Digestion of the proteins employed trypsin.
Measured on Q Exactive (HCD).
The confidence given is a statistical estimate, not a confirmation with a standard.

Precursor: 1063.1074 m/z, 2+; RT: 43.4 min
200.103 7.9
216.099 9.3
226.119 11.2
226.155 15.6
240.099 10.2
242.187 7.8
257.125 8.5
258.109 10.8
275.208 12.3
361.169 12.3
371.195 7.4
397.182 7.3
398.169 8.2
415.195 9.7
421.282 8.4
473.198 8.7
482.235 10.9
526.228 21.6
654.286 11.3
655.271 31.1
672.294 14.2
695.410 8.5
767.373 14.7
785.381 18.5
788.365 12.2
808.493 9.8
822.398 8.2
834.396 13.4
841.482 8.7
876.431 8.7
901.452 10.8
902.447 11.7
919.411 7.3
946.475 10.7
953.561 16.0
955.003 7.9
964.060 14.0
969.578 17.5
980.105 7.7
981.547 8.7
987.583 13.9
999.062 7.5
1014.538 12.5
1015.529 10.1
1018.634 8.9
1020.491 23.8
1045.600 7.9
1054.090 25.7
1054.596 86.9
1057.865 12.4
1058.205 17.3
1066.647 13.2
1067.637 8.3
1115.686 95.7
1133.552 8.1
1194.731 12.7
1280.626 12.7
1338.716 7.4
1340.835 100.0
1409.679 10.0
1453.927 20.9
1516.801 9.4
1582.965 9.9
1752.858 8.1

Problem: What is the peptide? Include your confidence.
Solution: {"QASQQELPKPPILSGYLKK": 0.99}

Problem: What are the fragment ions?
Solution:
- 275.208: y2
- 695.410: y6
- 808.493: y7
- 1018.634: y9
- 1115.686: y10
- 1340.835: y12
- 1453.927: y13
- 1582.965: y14
- 200.103: b2
- 415.195: b4
- 672.294: b6
- 785.381: b7
- 397.182: b4-H2O
- 398.169: b4-NH3
- 526.228: b5-NH3
- 654.286: b6-H2O
- 655.271: b6-NH3
- 767.373: b7-H2O
- 981.547: b18-NH3++
- 1054.596: p-NH3++
- 216.099: internal SQ
- 226.155: internal PK
- 240.099: internal QE-H2O
- 242.187: internal LK
- 257.125: internal QQ
- 258.109: internal QE
- 371.195: internal QEL
- 421.282: internal PPIL
- 473.198: internal SQQE